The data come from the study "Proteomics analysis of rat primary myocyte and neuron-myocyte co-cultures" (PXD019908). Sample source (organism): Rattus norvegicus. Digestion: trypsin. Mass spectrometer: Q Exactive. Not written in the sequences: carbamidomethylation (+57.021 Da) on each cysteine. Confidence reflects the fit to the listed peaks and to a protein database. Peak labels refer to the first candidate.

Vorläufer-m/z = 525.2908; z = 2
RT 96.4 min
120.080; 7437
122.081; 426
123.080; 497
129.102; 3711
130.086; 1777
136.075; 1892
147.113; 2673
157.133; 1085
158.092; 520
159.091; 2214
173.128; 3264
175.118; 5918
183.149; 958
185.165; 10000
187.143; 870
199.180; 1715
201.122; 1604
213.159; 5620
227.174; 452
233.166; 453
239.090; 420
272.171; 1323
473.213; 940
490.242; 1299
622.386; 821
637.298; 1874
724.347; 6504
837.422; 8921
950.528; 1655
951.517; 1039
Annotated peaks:
y1 +R: 175.118
y3 +WE: 490.242
y4 +F: 637.298
y5 +S: 724.347
y6 +L: 837.422
y7 +L: 950.528
b2 +VL: 213.159
y1-NH3: 158.092
y3-NH3: 473.213
a2: 185.165
int. LS-CO: 173.128
int. LL-CO: 199.180
int. LS: 201.122
int. LL: 227.174
immonium F: 120.080
immonium W: 159.091
Candidate peptides:
1. VLLSFWER, 0.99
Modifications: none
Formula: C51H76N12O12
Matched intensity: 77%
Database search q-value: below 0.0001
Protein's organism: Rattus norvegicus
Residues the ladder does not order: W6-E7